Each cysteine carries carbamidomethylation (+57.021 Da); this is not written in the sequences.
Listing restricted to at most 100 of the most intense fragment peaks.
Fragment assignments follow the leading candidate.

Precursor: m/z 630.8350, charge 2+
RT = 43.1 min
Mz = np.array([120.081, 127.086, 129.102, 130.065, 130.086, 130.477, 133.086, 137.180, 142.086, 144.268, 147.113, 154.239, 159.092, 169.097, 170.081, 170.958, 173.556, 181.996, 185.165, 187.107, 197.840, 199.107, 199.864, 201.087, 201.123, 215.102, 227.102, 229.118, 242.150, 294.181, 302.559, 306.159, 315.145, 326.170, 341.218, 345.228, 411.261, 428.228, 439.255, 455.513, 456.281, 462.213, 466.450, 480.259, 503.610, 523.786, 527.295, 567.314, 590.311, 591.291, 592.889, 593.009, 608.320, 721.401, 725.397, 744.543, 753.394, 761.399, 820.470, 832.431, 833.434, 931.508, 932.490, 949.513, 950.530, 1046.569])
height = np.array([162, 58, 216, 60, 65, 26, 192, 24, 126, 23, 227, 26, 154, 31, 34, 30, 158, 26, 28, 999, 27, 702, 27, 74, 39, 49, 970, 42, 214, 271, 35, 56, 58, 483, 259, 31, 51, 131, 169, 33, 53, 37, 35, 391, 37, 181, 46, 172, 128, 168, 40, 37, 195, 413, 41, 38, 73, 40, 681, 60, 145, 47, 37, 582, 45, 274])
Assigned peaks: 120.081 imm. F, 129.102 y1-18, 130.086 y1-17, 147.113 y1, 159.092 imm. W, 187.107 a2, 199.107 internal PE-28, 201.123 internal EV-28, 215.102 b2, 227.102 internal PE, 229.118 internal EV, 242.150 internal LQ, 294.181 y2, 315.145 internal QW, 326.170 internal VPE, 341.218 internal VLQ, 428.228 internal LQW, 439.255 internal PEVL, 462.213 internal QWF, 480.259 y3, 523.786 y8(2+), 527.295 internal VLQW, 567.314 internal PEVLQ, 590.311 y4-18, 591.291 y4-17, 608.320 y4, 721.401 y5, 753.394 internal PEVLQW, 820.470 y6, 931.508 y7-18, 932.490 y7-17, 949.513 y7, 1046.569 y8
Best candidate: DVPEVLQWFK, probability 99%
PTMs: none; Share of listed intensity explained: 83%; Bond coverage: 8 of 9; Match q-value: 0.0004

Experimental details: Proteins were digested with trypsin. The experiment used Orbitrap Fusion as its mass spectrometer.